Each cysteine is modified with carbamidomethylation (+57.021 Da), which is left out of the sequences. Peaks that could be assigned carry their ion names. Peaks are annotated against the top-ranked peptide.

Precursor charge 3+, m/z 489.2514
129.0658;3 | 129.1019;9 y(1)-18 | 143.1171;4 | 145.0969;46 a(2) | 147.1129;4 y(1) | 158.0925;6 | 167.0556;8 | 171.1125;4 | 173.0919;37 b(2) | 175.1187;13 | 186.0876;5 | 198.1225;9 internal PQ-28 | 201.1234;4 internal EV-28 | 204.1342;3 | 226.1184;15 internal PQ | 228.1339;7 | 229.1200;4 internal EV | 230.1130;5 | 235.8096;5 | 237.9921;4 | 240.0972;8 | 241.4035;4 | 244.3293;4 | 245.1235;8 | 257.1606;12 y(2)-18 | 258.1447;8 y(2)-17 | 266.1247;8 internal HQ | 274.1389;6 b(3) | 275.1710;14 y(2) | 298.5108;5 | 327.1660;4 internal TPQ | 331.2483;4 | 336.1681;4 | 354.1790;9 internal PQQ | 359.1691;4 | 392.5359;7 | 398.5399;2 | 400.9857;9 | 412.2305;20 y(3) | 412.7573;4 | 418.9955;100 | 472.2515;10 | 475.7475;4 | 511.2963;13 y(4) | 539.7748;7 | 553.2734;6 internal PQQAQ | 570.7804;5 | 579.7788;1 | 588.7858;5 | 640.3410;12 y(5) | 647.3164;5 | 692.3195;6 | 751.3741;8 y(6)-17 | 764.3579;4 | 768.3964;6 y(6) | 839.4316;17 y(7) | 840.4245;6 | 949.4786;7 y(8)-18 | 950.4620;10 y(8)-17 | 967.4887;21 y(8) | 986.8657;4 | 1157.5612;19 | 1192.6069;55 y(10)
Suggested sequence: TATPQQAQEVHQK
Probability correct: 0.99
PTMs: none; Intensity explained: 54%; Backbone bonds with an ion: 10 of 12; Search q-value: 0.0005; Protein match: Triosephosphate isomerase (g.35302, A0A1B6FCS1); Protein positions: 174-186; Precursor neutral mass: 1464.732 Da; Order taken from the database: T1-A2, P4-Q5

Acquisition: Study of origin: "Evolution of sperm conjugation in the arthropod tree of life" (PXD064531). Recorded for this sample: organism: Lepyronia quadrangularis; material: spermatostyles (pooled from several males); extract: SDS-PAGE gel slice, in-gel tryptic digest; fraction: gel slice 4. The digesting enzyme was trypsin. Instrument used: Orbitrap Fusion Lumos.